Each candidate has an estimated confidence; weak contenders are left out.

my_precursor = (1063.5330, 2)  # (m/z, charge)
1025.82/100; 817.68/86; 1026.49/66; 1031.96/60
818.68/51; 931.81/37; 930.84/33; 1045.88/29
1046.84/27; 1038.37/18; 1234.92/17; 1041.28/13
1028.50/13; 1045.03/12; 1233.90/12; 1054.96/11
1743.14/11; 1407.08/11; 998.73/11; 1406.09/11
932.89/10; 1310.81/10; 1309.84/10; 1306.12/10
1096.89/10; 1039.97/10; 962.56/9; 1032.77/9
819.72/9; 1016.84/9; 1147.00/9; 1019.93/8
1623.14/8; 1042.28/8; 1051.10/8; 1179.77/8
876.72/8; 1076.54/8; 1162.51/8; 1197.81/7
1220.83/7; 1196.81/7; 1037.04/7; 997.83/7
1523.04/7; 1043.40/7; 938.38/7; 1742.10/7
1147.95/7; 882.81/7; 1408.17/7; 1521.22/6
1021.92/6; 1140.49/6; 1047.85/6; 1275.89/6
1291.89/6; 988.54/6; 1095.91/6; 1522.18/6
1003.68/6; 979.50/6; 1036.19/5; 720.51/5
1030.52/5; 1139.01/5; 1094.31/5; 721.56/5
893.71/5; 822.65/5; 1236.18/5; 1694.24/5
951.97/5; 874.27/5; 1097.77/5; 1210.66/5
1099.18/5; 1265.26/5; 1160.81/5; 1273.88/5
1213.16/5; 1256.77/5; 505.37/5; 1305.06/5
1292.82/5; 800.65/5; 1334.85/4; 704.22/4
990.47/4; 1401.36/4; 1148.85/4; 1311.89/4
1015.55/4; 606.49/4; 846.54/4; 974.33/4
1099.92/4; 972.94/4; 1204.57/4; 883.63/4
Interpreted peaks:
m/z 817.68: y7
m/z 818.68: y7 M+1
m/z 930.84: y8
m/z 1045.88: y9
m/z 1028.50: y19^2
m/z 1233.90: y11
m/z 1054.96: precursor-18^2
m/z 1406.09: y13
m/z 1310.81: b13 M+1
m/z 1309.84: b13
m/z 1147.00: y10
m/z 1179.77: b12-17
m/z 876.72: b9-17
m/z 1196.81: b12
m/z 1742.10: b17
m/z 1147.95: y10 M+1
m/z 1291.89: b13-18
m/z 721.56: b7
m/z 893.71: b9
m/z 822.65: b8
m/z 1305.06: y12
m/z 800.65: y7-17
m/z 606.49: b6
Candidates, best first:
1) AYQAATDTASTDLPPTHPIR [0.99]
Elemental formula: C92H144N26O32
Monoisotopic mass: 2125.0440 Da
Precursor error: +3.5 ppm
Backbone bonds with an ion: 10 of 19
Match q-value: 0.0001

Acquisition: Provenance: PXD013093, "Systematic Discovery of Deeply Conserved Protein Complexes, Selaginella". Sampled organism(s): Selaginella moellendorffii. Recorded for this sample: run type: fraction series; material: green tissue; extract: native protein extract, size exclusion chromatography; fraction: SEC fraction 20. Protein digestion was performed with trypsin. Spectra from Orbitrap Fusion Lumos. MS2 resolution: low (0.5 m/z tolerance).